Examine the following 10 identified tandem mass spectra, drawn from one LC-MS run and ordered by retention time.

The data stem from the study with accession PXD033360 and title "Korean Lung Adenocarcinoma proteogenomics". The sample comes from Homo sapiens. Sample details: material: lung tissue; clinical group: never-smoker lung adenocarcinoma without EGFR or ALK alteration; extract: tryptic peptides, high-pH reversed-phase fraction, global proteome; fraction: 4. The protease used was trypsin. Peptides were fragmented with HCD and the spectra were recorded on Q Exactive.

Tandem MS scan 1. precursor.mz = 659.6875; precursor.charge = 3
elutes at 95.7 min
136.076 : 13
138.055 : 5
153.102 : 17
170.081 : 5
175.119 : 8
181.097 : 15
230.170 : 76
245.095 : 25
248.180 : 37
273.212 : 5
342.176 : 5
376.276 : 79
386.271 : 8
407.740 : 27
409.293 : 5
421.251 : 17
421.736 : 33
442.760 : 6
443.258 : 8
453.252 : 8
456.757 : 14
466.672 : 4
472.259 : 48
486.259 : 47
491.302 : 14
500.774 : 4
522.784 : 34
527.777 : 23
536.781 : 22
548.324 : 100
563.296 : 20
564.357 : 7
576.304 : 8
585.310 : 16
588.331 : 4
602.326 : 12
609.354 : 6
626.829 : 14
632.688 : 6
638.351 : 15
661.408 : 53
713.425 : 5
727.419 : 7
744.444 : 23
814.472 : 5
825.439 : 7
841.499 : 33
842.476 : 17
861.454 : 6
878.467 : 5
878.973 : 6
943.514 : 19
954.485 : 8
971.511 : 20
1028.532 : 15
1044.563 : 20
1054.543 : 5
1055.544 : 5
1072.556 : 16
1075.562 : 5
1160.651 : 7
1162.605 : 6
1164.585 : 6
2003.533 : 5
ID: [TMT6plex]-RVGNGEETPM[Oxidation]IGDK[TMT6plex], probability 99%
Mods: a TMT 6/10/11-plex tag on the N-terminus, oxidation on M10 and a TMT 6/10/11-plex tag on K14
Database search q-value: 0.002
Source protein: Peptidyl-prolyl cis-trans isomerase FKBP5 (FKBP5, Q13451)
Precursor neutral mass: 1976.041 Da
Residues whose order the peaks leave open: V2-G5
Peak labels:
y3: 548.324
y1: 376.276
cleaved tag: 230.170
y4: 661.408
b7²⁺: 486.259
y6-CH4SO: 841.499
b6²⁺: 421.736
internal-PM[Oxidation]: 245.095
y5-CH4SO: 744.444
b8-H2O²⁺: 527.777
b8²⁺: 536.781
a8: 1044.563
b7: 971.511
a7: 943.514
y6-CH4SO²⁺: 421.251
b6: 842.476
b9²⁺: 585.310
b8: 1072.556
parent-CH4SO³⁺: 638.351
y2: 491.302
b1: 386.271
b9-H2O²⁺: 576.304
y6²⁺: 453.252
b7-NH3: 954.485
b6-NH3: 825.439
b8-H2O+i: 1055.544
b8-H2O: 1054.543
b5: 713.425
a6: 814.472

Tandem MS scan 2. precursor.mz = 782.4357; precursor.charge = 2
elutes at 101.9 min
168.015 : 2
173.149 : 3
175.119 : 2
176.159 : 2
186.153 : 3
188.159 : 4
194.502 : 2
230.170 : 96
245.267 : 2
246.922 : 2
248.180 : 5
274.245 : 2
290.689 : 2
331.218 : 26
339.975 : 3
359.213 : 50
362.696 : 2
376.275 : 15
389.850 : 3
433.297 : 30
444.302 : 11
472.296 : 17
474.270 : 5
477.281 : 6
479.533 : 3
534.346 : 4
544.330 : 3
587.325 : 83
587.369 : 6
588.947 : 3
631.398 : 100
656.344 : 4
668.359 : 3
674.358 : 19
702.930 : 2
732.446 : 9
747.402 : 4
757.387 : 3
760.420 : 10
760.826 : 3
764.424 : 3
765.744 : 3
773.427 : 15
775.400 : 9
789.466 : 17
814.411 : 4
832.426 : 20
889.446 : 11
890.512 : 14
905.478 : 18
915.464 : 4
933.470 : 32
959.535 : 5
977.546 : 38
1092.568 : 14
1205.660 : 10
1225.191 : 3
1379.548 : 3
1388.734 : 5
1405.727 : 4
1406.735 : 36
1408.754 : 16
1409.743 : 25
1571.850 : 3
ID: [TMT6plex]-ELDSTGTPTGK[TMT6plex], probability 99%
Mods: a TMT 6/10/11-plex tag on the N-terminus and a TMT 6/10/11-plex tag on K11
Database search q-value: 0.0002
Source protein: Cadherin-5 (CDH5, P33151)
Precursor neutral mass: 1562.857 Da
Residues whose order the peaks leave open: none
Peak labels:
y4: 631.398
cleaved tag: 230.170
b3: 587.325
b1: 359.213
y8: 977.546
b7: 933.470
y2: 433.297
a1: 331.218
b6: 832.426
b4: 674.358
a7: 905.478
b2: 472.296
y6: 789.466
parent-H2O²⁺: 773.427
y1: 376.275
y7: 890.512
y9: 1092.568
a2: 444.302
y10: 1205.660
b5: 775.400
y5: 732.446
y8-H2O: 959.535
y3: 534.346
b6-H2O: 814.411
b7-H2O: 915.464
b4-H2O: 656.344
b5-H2O: 757.387

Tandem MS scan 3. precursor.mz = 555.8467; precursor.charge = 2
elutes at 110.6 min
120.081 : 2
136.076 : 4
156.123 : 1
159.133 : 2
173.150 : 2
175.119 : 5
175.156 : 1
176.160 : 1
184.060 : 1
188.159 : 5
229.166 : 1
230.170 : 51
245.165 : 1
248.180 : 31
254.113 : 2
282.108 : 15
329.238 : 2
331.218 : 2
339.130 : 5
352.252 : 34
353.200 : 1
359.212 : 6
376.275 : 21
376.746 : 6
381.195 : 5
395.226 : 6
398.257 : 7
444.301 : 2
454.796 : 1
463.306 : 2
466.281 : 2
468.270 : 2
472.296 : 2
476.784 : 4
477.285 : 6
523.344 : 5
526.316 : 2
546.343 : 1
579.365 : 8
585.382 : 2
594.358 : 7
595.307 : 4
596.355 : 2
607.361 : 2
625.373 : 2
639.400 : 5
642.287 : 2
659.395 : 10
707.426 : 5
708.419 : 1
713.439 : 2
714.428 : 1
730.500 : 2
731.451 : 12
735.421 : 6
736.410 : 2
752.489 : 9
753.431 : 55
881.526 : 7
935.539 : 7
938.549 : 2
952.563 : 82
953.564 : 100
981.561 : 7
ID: [TMT6plex]-ELITLHR, probability 85%
Mods: a TMT 6/10/11-plex tag on the N-terminus
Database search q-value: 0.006
Source protein: Kinetochore-associated protein 1 (KNTC1, P50748)
Precursor neutral mass: 1109.679 Da
Residues whose order the peaks leave open: T4-H6
Peak labels:
cleaved tag: 230.170
y6: 752.489
y6²⁺: 376.746
b1: 359.212
y1: 175.119
y5: 639.400
b2: 472.296
b3: 585.382
a2: 444.301
a1: 331.218
y4: 526.316

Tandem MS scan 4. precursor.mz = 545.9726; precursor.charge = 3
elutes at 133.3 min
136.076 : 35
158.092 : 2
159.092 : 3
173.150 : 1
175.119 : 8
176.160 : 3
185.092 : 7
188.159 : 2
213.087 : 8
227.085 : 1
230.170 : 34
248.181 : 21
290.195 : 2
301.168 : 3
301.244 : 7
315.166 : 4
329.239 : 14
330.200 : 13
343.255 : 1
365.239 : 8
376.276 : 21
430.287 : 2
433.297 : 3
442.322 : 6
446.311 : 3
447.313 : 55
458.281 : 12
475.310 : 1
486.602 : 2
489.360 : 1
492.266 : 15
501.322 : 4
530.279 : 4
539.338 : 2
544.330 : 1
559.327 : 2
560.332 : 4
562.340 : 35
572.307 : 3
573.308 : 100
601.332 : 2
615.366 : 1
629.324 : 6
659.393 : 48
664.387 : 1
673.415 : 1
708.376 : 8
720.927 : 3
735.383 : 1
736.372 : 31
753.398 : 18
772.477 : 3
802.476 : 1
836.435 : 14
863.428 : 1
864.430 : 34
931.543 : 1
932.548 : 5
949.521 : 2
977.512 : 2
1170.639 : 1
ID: [TMT6plex]-VEDYQLPDAK[TMT6plex], probability 99%
Mods: a TMT 6/10/11-plex tag on the N-terminus and a TMT 6/10/11-plex tag on K10
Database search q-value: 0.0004
Source protein: Protein mono-ADP-ribosyltransferase PARP4 (PARP4, Q9UKK3)
Precursor neutral mass: 1634.896 Da
Residues whose order the peaks leave open: none
Peak labels:
b3: 573.308
y2: 447.313
y4: 659.393
imm. Y: 136.076
y3: 562.340
cleaved tag: 230.170
b5: 864.430
b4: 736.372
y1: 376.276
b1: 329.239
a5: 836.435
y4²⁺: 330.200
b2: 458.281
internal-PD: 213.087
a4: 708.376
a1: 301.244
internal-PD-CO: 185.092
y5: 772.477
a2: 430.287
a6: 949.521
b6: 977.512
y3-H2O: 544.330

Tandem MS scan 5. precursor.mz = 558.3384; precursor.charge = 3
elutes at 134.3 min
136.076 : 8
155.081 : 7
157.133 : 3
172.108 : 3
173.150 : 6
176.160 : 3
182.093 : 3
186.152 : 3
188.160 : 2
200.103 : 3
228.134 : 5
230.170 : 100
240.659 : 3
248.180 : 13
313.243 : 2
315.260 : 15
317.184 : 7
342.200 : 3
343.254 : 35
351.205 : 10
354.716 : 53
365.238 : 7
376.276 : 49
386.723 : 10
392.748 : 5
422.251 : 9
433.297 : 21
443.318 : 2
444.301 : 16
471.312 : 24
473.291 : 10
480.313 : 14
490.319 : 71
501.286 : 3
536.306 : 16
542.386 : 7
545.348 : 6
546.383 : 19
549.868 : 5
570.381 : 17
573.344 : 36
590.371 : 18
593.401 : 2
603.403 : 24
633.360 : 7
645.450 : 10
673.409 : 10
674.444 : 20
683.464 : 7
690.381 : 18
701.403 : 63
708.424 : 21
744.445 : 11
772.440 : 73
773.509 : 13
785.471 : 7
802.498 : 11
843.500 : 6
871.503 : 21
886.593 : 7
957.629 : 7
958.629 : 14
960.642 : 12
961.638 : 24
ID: [TMT6plex]-LTEQAVQAINK[TMT6plex], probability 99%
Mods: a TMT 6/10/11-plex tag on the N-terminus and a TMT 6/10/11-plex tag on K11
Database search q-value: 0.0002
Source protein: Serine/threonine-protein phosphatase CPPED1 (CPPED1, Q9BRF8)
Precursor neutral mass: 1671.993 Da
Residues whose order the peaks leave open: none
Peak labels:
cleaved tag: 230.170
b5: 772.440
y2: 490.319
b4: 701.403
y1: 376.276
b3: 573.344
b1: 343.254
y3: 603.403
b6: 871.503
y4: 674.444
b2: 444.301
a1: 315.260
a5: 744.445
y5: 802.498
a4: 673.409
y2-NH3: 473.291
y5-NH3: 785.471
a3: 545.348
internal-VQ: 228.134
internal-QA-CO: 172.108
internal-QA: 200.103

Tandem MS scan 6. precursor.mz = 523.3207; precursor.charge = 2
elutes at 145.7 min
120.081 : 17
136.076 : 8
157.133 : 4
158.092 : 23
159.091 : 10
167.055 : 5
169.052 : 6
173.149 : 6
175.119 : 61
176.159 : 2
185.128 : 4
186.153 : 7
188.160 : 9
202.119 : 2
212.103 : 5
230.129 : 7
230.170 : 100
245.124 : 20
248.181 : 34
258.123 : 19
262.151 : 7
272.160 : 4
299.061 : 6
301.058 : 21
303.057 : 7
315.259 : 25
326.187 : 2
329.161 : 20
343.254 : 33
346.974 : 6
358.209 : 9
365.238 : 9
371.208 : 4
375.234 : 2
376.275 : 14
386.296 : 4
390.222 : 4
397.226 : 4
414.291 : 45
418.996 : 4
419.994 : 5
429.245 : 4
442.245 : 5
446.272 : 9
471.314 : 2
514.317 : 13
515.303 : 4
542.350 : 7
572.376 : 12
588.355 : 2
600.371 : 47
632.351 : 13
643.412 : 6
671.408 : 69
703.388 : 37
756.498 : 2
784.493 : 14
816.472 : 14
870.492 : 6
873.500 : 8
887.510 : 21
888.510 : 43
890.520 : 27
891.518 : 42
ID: [TMT6plex]-IAWALSR, probability 99%
Mods: a TMT 6/10/11-plex tag on the N-terminus
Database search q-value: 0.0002
Source protein: Lactoylglutathione lyase (GLO1, Q04760)
Precursor neutral mass: 1044.627 Da
Residues whose order the peaks leave open: none
Peak labels:
cleaved tag: 230.170
b4: 671.408
y1: 175.119
b3: 600.371
b2: 414.291
y6: 703.388
b1: 343.254
a1: 315.259
y1-NH3: 158.092
y2-NH3: 245.124
internal-AWA: 329.161
internal-AW: 258.123
b5: 784.493
y5: 632.351
parent-H2O²⁺: 514.317
a3: 572.376
imm. W: 159.091
y4: 446.272
y3-NH3: 358.209
y2: 262.151
internal-AW-CO: 230.129
a4: 643.412
internal-AWAL: 442.245
internal-WAL: 371.208
y4-NH3: 429.245
internal-AL-CO: 157.133
a2: 386.296
internal-AL: 185.128
internal-ALS: 272.160
y3: 375.234
a5: 756.498

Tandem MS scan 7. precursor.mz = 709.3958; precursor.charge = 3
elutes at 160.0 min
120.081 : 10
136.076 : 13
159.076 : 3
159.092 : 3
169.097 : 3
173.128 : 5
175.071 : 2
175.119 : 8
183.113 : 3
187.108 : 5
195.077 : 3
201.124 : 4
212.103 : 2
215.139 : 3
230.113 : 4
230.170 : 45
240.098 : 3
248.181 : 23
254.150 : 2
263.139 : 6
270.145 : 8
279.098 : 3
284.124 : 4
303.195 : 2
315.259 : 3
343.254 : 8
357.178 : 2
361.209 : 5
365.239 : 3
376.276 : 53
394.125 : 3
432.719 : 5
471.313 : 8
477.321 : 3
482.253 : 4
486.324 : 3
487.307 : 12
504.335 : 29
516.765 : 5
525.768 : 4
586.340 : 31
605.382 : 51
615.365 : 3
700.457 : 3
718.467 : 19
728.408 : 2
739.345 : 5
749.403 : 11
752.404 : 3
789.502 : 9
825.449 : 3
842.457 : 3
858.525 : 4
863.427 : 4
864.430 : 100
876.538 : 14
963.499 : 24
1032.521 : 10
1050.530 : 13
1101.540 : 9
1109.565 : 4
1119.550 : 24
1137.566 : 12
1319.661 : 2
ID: [TMT6plex]-LQDYDVSSISALTQK[TMT6plex], probability 99%
Mods: a TMT 6/10/11-plex tag on the N-terminus and a TMT 6/10/11-plex tag on K15
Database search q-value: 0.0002
Source protein: Meiosis regulator and mRNA stability factor 1 (MARF1, Q9Y4F3)
Precursor neutral mass: 2125.166 Da
Residues whose order the peaks leave open: none
Peak labels:
b5: 864.430
y1: 376.276
y3: 605.382
cleaved tag: 230.170
b3: 586.340
y2: 504.335
b6: 963.499
b8-H2O: 1119.550
y4: 718.467
y6: 876.538
b7: 1050.530
imm. Y: 136.076
b8: 1137.566
y2-NH3: 487.307
b4: 749.403
b7-H2O: 1032.521
y5: 789.502
b2: 471.313
b1: 343.254
internal-SI-CO: 173.128
internal-VS: 187.108
a8: 1109.565
y6-H2O: 858.525
internal-TQ: 230.113
internal-SI: 201.124
a1: 315.259
internal-VS-H2O: 169.097
internal-DY: 279.098
internal-SI-H2O: 183.113
internal-LT: 215.139
y4-H2O: 700.457
y2-H2O: 486.324
internal-SA: 159.076
internal-DYD: 394.125
b10-H2O: 1319.661
internal-TQ-H2O: 212.103
internal-SS: 175.071
y3²⁺: 303.195

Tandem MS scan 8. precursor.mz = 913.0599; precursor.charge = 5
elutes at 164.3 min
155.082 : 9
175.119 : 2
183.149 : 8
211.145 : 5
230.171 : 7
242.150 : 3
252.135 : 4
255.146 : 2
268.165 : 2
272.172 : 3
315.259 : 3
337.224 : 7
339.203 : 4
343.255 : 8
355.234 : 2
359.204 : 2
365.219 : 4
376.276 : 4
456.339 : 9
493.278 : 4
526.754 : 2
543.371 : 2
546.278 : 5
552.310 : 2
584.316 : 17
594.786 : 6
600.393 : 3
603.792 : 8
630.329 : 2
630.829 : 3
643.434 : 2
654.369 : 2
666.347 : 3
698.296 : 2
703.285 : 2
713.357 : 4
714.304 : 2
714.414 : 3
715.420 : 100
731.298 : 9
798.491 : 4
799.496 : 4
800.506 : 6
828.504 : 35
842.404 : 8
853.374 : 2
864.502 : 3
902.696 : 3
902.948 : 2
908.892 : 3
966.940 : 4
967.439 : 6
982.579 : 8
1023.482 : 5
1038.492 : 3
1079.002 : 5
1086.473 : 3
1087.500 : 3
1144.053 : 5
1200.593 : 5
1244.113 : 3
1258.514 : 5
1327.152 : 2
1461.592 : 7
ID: [TMT6plex]-LISGDIPGPLQGSGQDM[Oxidation]VSILQLVQNLM[Oxidation]HGDEDEEPQSPR, probability 90%
Mods: a TMT 6/10/11-plex tag on the N-terminus, oxidation on M17 and oxidation on M28
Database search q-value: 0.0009
Source protein: Pyridoxal-dependent decarboxylase domain-containing protein 1 (PDXDC1, Q6P996)
Precursor neutral mass: 4560.263 Da
Residues whose order the peaks leave open: P7-G8, P9-M28, G30-D31, E32-D33, P36-Q37
Peak labels:
b5: 715.420
b6: 828.504
y5: 584.316
internal-PG: 155.082
b2: 456.339
b1: 343.255
b8: 982.579
internal-IP-CO: 183.149
y7: 842.404
cleaved tag: 230.171
a6: 800.506
internal-IP: 211.145
y11: 1258.514
internal-IPGP: 365.219
internal-PGPLQ: 493.278
internal-PGP: 252.135
internal-PLQ: 339.203
y6: 713.357
internal-LQ: 242.150
y9: 1086.473
b4: 600.393
a1: 315.259
y2: 272.172
internal-IPG: 268.165
b3: 543.371
y2-NH3: 255.146
internal-ILQ: 355.234
y12²⁺: 698.296
y1: 175.119
y3: 359.204

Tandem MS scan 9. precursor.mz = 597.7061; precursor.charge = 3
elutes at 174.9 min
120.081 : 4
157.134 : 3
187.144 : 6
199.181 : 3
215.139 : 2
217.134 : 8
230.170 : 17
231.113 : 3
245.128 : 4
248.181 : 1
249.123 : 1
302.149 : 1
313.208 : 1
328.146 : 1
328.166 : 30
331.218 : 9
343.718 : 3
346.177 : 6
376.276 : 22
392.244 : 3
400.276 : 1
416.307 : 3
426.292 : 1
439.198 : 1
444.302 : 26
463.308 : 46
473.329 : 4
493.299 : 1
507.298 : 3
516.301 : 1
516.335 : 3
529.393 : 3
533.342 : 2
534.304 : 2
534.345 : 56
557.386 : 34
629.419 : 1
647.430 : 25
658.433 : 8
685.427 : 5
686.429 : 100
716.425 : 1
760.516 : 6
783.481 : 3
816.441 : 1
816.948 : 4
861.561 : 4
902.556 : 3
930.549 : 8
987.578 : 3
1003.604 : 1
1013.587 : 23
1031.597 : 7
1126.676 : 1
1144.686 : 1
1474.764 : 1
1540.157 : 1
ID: [TMT6plex]-TLIEPFTLLASK[TMT6plex], probability 99%
Mods: a TMT 6/10/11-plex tag on the N-terminus and a TMT 6/10/11-plex tag on K12
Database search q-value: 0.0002
Source protein: NF-kappa-B inhibitor-interacting Ras-like protein 1 (NKIRAS1, Q9NYS0)
Precursor neutral mass: 1790.096 Da
Residues whose order the peaks leave open: none
Peak labels:
b4: 686.429
y3: 534.345
y2: 463.308
b3: 557.386
internal-PFT-H2O: 328.166
b2: 444.302
y4: 647.430
b7-H2O: 1013.587
y1: 376.276
cleaved tag: 230.170
b1: 331.218
internal-PF-CO: 217.134
b6: 930.549
a4: 658.433
b7: 1031.597
internal-PFT: 346.177
internal-TL-CO: 187.144
y5: 760.516
imm. F: 120.081
y6: 861.561
internal-PF: 245.128
a3: 529.393
internal-FT-H2O: 231.113
a6: 902.556
y3-H2O: 516.335
b5: 783.481
a2: 416.307
internal-TL: 215.139
b2-H2O: 426.292
internal-FT: 249.123
y4-H2O: 629.419
a7: 1003.604
b8: 1144.686
b8-H2O: 1126.676

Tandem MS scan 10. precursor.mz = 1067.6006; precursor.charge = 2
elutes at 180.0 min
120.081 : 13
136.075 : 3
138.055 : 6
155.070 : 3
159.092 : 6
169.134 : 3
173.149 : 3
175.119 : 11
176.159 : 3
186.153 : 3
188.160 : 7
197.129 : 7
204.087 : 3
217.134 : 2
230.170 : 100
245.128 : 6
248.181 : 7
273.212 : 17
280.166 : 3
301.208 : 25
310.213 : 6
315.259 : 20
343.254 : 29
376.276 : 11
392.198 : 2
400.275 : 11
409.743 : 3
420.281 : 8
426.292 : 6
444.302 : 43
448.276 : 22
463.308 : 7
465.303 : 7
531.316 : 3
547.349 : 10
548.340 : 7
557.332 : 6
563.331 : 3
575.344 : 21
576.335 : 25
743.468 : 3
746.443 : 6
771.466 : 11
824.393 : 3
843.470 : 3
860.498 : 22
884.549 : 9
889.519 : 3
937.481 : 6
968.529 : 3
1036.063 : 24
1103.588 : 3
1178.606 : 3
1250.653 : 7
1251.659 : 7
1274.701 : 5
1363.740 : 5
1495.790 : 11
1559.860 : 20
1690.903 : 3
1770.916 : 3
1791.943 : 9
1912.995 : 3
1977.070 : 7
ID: [TMT6plex]-ITMPVIFNEPLSFLQR, probability 99%
Mods: a TMT 6/10/11-plex tag on the N-terminus
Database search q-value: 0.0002
Source protein: Oxysterol-binding protein-related protein 1 (OSBPL1A, Q9BXW6)
Precursor neutral mass: 2133.187 Da
Residues whose order the peaks leave open: P4-V5, N8-E9, P10-S12, F13-Q15
Peak labels:
cleaved tag: 230.170
b2: 444.302
b1: 343.254
y7: 860.498
b3: 575.344
a1: 315.259
y13: 1559.860
imm. F: 120.081
b5: 771.466
y1: 175.119
a3: 547.349
y15: 1791.943
b6: 884.549
y10+i: 1251.659
y10: 1250.653
internal-PVI: 310.213
b2-H2O: 426.292
b3-H2O: 557.332
y11: 1363.740
b9: 1274.701
y4: 563.331
y7-NH3: 843.470
y14: 1690.903
a5: 743.468
y9: 1103.588